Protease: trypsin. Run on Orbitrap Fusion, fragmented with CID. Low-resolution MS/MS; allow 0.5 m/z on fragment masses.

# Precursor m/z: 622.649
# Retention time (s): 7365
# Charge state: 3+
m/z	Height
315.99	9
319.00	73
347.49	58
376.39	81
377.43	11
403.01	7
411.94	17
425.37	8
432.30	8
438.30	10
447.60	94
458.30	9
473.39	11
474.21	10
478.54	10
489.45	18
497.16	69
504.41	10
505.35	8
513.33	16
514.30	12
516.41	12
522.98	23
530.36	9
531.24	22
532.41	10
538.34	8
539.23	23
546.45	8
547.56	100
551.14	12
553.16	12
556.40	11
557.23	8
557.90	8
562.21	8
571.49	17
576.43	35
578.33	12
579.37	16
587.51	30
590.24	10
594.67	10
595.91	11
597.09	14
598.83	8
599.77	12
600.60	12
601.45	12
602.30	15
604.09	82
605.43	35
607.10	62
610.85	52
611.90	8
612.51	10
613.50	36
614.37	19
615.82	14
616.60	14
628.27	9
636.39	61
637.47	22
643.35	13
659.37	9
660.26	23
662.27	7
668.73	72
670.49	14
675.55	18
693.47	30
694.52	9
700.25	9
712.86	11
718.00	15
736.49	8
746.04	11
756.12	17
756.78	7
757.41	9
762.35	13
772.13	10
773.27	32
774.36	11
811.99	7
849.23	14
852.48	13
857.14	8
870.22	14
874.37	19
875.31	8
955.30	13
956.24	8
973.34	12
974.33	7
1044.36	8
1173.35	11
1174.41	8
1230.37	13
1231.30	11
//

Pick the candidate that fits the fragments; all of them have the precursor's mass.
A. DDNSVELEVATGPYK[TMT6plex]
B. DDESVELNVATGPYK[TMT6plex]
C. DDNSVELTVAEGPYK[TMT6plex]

Answer: C

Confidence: 99%
Annotated peaks: {"y3²⁺": 319.00, "y4²⁺": 347.49, "y1": 376.39, "y1 13C": 377.43, "y7²⁺": 497.16, "b10²⁺": 522.98, "b5": 531.24, "b5 13C": 532.41, "y8-H2O²⁺": 538.34, "y8²⁺": 547.56, "b11²⁺": 587.51, "y9²⁺": 604.09, "b12²⁺": 615.82, "y3": 636.39, "y3 13C": 637.47, "b6": 660.26, "y10²⁺": 668.73, "y4": 693.47, "y4 13C": 694.52, "y11²⁺": 718.00, "b14²⁺": 746.04, "b7": 773.27, "b7 13C": 774.36, "b8": 874.37, "b8 13C": 875.31}